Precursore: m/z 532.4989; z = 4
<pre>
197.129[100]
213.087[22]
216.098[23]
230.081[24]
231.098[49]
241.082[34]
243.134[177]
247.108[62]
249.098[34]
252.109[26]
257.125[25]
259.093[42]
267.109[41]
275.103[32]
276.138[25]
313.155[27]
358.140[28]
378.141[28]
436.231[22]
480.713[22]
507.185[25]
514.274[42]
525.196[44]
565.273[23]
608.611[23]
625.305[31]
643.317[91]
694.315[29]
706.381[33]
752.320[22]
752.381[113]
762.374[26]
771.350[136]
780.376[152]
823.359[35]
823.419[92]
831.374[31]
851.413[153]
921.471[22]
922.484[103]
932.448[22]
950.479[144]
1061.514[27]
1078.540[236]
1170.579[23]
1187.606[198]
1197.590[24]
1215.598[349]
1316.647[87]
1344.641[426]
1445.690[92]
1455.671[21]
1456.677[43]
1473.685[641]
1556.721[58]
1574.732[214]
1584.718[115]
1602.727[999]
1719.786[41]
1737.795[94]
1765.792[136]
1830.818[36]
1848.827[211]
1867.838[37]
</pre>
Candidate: RNDKEHAVQHEEEYTEL
Estimated confidence: very high
Theoretical neutral mass: 2125.9665 Da
Precursor mass error: +0.0 ppm
Share of listed intensity explained: 83%
Protein's organism: Caenorhabditis elegans
Ions assigned: b13 1602.73 | b12 1473.69 | b11 1344.64 | b10 1215.60 | b9 1078.54 | a13 1574.73 | b15-H2O 1848.83 | a10 1187.61 | y2-H2O 243.13 | b7 851.41 | b6 780.38 | b8 950.48 | b14 1765.79 | b13-H2O 1584.72 | a6 752.38 | a8 922.48 | a14 1737.80 | a12 1445.69 | a7 823.42 | b5 643.32 | a11 1316.65 | internal TE 231.10 | internal HEEE 525.20 | internal EE 259.09 | b4 514.27 | internal EH 267.11 | internal EE-H2O 241.08 | internal EH-H2O 249.10 | b5-H2O 625.31 | b9-NH3 1061.51 | b5-H2O++ 313.16 | b10-H2O 1197.59 | internal HAVQ 436.23 | internal TE-H2O 213.09 | b12-H2O 1455.67

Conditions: Sample from Caenorhabditis elegans. Recorded for this sample: strain: syp-4::ha(ie29); gfp::cosa-1(meIs8); genotype: HA-tagged SYP-4, GFP-tagged COSA-1; material: meiotic nuclei from germline; time: young adult (48 hours after L1); medium: peptone-enriched nematode growth medium with E. coli OP50; treatment: bait: anti-HA antibody (SYP-4::HA); extract: anti-HA immunoprecipitation, in-gel digestion. The digesting enzyme was chymotrypsin.